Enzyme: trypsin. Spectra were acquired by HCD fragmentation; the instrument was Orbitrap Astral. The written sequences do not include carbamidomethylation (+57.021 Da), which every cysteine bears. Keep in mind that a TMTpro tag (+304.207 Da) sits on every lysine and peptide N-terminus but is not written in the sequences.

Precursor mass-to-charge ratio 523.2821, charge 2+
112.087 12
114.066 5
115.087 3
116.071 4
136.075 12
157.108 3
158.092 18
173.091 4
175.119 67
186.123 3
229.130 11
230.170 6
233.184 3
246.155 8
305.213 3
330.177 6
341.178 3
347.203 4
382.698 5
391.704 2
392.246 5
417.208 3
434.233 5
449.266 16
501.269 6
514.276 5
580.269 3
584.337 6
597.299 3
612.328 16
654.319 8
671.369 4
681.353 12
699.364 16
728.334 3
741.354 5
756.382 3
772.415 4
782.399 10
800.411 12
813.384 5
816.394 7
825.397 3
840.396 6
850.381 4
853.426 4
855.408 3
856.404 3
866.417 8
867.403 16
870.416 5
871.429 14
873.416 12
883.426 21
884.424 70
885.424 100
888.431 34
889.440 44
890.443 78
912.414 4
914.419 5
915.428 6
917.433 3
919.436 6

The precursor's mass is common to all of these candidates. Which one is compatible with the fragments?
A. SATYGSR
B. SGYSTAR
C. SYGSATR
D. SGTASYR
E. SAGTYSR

B, which is SGYSTAR.

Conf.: 0.99
Peak labels: 175.119 (y_1), 158.092 (y_1-NH3), 612.328 (b_3), 449.266 (b_2), 699.364 (b_4), 800.411 (b_5), 136.075 (imm Y), 112.087 (imm R-NH3), 681.353 (b_4-H2O), 229.130 (y_2-NH3), 782.399 (b_5-H2O), 246.155 (y_2), 654.319 (y_6), 330.177 (y_3-NH3), 584.337 (a_3), 392.246 (b_1), 434.233 (y_4), 514.276 (precursor-H2O^2+), 347.203 (y_3), 772.415 (a_5), 671.369 (a_4), 305.213 (intact tag), 157.108 (y_1-H2O), 580.269 (y_5-NH3), 597.299 (y_5), 417.208 (y_4-NH3)